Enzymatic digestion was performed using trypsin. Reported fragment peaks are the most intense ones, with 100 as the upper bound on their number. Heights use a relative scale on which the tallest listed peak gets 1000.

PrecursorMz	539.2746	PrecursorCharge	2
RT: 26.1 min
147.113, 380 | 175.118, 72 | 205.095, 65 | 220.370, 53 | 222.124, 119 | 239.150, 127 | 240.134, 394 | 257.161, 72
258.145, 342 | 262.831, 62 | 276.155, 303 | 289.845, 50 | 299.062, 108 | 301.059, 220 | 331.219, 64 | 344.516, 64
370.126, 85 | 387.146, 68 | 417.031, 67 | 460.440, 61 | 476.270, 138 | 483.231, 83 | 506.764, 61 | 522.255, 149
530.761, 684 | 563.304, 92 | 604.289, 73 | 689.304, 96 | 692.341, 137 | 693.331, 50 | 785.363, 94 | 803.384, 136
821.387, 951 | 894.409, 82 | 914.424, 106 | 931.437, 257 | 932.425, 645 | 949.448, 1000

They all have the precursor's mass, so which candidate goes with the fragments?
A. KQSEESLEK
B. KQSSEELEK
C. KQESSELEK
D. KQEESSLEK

D fits best.

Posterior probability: 0.99
Peaks accounted for:
147.113  y1
276.155  y2
476.270  y4
563.304  y5
692.341  y6
821.387  y7
949.448  y8
257.161  b2
689.304  b6
931.437  b8
258.145  y2-H2O
803.384  y7-H2O
932.425  y8-NH3
239.150  b2-H2O
240.134  b2-NH3
785.363  b7-NH3
530.761  parent-NH3++